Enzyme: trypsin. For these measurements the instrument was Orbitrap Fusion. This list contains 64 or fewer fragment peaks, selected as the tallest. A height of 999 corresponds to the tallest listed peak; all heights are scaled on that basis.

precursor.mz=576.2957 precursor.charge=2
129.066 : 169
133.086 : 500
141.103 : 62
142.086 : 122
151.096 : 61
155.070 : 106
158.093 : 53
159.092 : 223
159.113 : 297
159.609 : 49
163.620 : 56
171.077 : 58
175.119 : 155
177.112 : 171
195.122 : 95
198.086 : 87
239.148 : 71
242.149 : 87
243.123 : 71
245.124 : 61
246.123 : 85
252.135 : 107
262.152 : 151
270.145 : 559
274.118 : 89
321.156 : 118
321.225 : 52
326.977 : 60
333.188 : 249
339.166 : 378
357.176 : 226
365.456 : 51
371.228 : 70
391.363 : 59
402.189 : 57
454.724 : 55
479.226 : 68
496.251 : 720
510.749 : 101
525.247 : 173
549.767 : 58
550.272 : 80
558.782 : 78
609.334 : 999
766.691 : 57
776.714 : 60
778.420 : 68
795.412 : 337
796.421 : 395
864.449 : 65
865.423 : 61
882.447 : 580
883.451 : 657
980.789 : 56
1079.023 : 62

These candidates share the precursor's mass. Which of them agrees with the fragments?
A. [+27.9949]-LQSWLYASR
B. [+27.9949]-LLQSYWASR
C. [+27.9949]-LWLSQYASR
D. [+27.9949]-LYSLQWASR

[+27.9949]-LQSWLYASR, listed as A. b and y ions matched to peaks: 10 for A, 4 for B, 5 for C and 4 for D.

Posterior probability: 90%
Assigned peaks: 142.086 -> b1, 158.093 -> y1-17, 159.092 -> imm. W, 175.119 -> y1, 242.149 -> a2, 245.124 -> y2-17, 246.123 -> internal SW-28, 252.135 -> b2-18, 262.152 -> y2, 270.145 -> b2, 274.118 -> internal SW, 333.188 -> y3, 339.166 -> b3-18, 357.176 -> b3, 479.226 -> y4-17, 496.251 -> y4, 525.247 -> b4-18, 609.334 -> y5, 795.412 -> y6, 865.423 -> y7-17, 882.447 -> y7, 883.451 -> y7 13C